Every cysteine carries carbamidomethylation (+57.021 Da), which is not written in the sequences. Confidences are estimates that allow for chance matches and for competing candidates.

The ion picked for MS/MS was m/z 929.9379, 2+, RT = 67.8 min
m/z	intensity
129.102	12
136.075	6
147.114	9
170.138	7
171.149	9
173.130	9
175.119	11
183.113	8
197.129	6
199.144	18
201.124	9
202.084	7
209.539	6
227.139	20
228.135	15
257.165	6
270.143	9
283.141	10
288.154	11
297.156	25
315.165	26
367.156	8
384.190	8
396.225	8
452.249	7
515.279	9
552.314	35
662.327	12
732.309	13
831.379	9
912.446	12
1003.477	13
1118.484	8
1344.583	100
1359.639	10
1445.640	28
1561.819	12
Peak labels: 175.119 is y1; 732.309 is y5; 831.379 is y6; 1003.477 is y8; 1118.484 is y9; 1344.583 is y11; 1445.640 is y12; 228.135 is b2; 315.165 is b3; 515.279 is b5; 297.156 is b3-H2O; 396.225 is b4-H2O; 173.130 is internal-VT-CO; 183.113 is internal-VT-H2O; 201.124 is internal-VT; 270.143 is internal-SVT-H2O; 288.154 is internal-SVT; 136.075 is Y immonium
Peptide candidates:
1. LNSVTPEDTAVYYCAR: very strong
Modifications: only the fixed ones | Chemical formula: C80H123N21O28S | Precursor mass error: +2.4 ppm | Cleavages seen: 9 of 15 | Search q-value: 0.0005 | Protein: Immunoglobulin heavy variable 6-1 (IGHV6-1, A0A0B4J1U7) | Protein positions: 106-121 | Observed mass: 1857.861 Da | Specificity: one end was not made by the enzyme

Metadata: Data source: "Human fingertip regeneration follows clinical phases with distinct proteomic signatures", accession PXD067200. Sampled organism(s): Homo sapiens. Conditions of this sample: material: wound fluid; clinical group: fingertip amputation wound; treatment: silicone finger cap. Digestion enzyme: trypsin. The mass spectrometer was Q Exactive HF.